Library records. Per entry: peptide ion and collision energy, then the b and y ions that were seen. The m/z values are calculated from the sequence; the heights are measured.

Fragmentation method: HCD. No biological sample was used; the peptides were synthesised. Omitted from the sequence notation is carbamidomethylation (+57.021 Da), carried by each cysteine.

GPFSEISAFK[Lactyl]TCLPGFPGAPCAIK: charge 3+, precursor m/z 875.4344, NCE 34
    147.113 41 y1
    155.081 100 b2
    302.150 62 b3
    631.309 16 b6
    716.376 16 y7
    936.446 26 b9
    1017.519 25 y10
    1136.562 16 b10
    1237.610 19 b11

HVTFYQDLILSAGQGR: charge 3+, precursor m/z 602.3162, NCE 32
    175.119 100 y1
    232.140 4 y2
    237.135 5 b2
    288.148 5 y6²⁺
    324.661 2 b5²⁺
    338.182 4 b3
    388.690 13 b6²⁺
    417.220 26 y4
    446.203 5 b7²⁺
    485.251 16 b4
    488.258 17 y5
    502.745 5 b8²⁺
    515.288 6 y10²⁺
    575.290 89 y6
    648.314 5 b5
    688.374 51 y7
    776.373 1 b6
    801.458 23 y8
    891.400 50 b7
    914.542 2 y9
    1004.484 23 b8
    1029.569 1 y10
    1117.568 5 b9
    1320.691 5 y12

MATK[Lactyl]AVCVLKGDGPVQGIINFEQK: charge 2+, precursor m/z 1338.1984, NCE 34
    275.171 26 y2
    404.214 20 y3
    551.282 22 y4
    665.325 64 y5
    778.409 58 y6
    948.515 50 y8
    1076.573 21 y9
    1272.695 26 y11
    1329.716 66 y12
    1501.765 100 y14

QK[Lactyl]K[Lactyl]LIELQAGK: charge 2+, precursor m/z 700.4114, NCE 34
    147.113 29 y1
    204.134 54 y2
    275.171 83 y3
    329.182 52 b2
    403.230 37 y4
    442.758 2 b6²⁺
    516.314 51 y5
    529.298 24 b3
    536.324 4 y9²⁺
    627.359 16 b10²⁺
    642.382 6 b4
    645.357 77 y6
    755.466 3 b5
    758.441 86 y7
    871.525 100 y8
    884.509 10 b6
    997.593 5 b7
    1071.641 72 y9
    1271.757 4 y10

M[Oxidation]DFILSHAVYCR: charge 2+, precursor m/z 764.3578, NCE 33
    175.119 23 y1
    263.070 56 b2
    410.138 100 b3
    523.222 18 b4
    597.287 24 b10²⁺
    636.306 4 b5
    668.318 1 y5
    723.338 2 b6
    860.397 2 b7
    931.434 4 b8
    1030.503 3 b9